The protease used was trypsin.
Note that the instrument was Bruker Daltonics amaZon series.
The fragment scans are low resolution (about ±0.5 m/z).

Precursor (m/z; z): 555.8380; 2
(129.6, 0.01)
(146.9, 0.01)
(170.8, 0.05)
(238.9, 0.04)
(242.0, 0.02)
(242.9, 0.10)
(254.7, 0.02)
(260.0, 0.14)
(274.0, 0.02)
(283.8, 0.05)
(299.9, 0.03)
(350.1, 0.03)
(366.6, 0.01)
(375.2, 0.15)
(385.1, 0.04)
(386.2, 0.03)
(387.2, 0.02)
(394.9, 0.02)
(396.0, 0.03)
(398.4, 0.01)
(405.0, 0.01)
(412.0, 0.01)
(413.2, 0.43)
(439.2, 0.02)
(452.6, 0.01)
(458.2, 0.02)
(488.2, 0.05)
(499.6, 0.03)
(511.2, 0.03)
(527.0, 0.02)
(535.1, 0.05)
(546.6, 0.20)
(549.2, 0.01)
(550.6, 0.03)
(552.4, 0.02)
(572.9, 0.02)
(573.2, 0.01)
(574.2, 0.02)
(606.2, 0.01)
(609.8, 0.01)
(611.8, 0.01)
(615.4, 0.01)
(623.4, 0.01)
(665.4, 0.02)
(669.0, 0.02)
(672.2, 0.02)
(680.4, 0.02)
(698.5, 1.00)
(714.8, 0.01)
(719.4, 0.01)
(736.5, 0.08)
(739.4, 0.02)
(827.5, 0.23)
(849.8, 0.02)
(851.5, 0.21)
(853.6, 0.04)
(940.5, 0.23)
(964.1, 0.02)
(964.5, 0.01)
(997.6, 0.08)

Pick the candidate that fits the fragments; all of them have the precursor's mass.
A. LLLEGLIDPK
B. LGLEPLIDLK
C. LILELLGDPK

Which one? B, LGLEPLIDLK.

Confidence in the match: very high
Interpreted peaks:
m/z 260.0: y2
m/z 375.2: y3
m/z 385.1: a4
m/z 413.2: b4
m/z 488.2: y4
m/z 499.6: y9 2+
m/z 546.6: prec-H2O 2+
m/z 698.5: y6
m/z 736.5: b7
m/z 827.5: y7
m/z 851.5: b8
m/z 940.5: y8
m/z 997.6: y9